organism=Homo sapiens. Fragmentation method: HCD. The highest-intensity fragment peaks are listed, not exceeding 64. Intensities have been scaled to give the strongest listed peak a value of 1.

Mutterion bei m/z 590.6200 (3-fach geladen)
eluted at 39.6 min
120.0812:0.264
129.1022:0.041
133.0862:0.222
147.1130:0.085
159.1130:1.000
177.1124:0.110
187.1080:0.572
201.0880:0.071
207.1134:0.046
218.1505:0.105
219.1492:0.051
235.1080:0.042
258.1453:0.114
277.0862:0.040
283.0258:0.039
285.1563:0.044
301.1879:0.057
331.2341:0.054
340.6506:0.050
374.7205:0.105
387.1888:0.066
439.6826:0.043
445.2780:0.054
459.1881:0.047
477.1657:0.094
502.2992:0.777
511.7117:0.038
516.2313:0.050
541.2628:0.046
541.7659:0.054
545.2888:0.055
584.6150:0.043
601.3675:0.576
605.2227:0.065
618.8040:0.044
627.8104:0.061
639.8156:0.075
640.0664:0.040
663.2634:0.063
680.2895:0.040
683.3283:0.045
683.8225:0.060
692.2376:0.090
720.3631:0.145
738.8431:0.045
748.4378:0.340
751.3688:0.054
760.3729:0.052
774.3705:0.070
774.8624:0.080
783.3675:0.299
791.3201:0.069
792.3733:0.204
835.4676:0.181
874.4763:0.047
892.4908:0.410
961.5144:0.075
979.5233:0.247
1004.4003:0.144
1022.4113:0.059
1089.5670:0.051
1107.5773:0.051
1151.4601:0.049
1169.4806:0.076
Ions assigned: [(147.11, "y1 +K"), (218.15, "y2 +A"), (331.23, "y3 +L"), (445.28, "y4 +N"), (502.30, "y5 +G"), (601.37, "y6 +V"), (301.19, "y6(2+)"), (748.44, "y7 +F"), (374.72, "y7(2+)"), (835.47, "y8 +S"), (892.49, "y9 +G"), (979.52, "y10 +S"), (1107.58, "y11 +Q"), (627.81, "y12(2+) +M[Oxidation]"), (792.37, "y15(2+) +AEE"), (187.11, "b2 +SV"), (258.15, "b3 +A"), (387.19, "b4 +E"), (516.23, "b5 +E"), (663.26, "b6 +M[Oxidation]"), (791.32, "b7 +Q"), (1022.41, "b10 +SGS"), (1169.48, "b11 +F"), (129.10, "y1-H2O"), (874.48, "y9-H2O"), (961.51, "y10-H2O"), (1089.57, "y11-H2O"), (545.29, "y11-H2O(2+)"), (618.80, "y12-H2O(2+)"), (683.33, "y13-H2O(2+)"), (683.82, "y13-NH3(2+)"), (760.37, "y15-CH4SO(2+)"), (783.37, "y15-H2O(2+)"), (1004.40, "b10-H2O"), (1151.46, "b11-H2O"), (159.11, "a2"), (584.62, "p-H2O(3+)"), (201.09, "internal AE"), (207.11, "internal SF-CO"), (235.11, "internal SF"), (277.09, "internal EM[Oxidation]"), (285.16, "internal GNL"), (477.17, "internal AEEM[Oxidation]"), (120.08, "Imm-F")]
Likeliest peptide: SVAEEM[Oxidation]QSGSFVGNLAK
Confidence in the match: 99%
Elemental formula: C74H120N20O28S
Matched intensity: 83%
From protein: Protocadherin beta-11 (PCDHB11, Q9Y5F2)
Protein positions: 34-50
Organism: Homo sapiens
Measured neutral mass: 1768.838 Da
Residues whose order the peaks leave open: S1-V2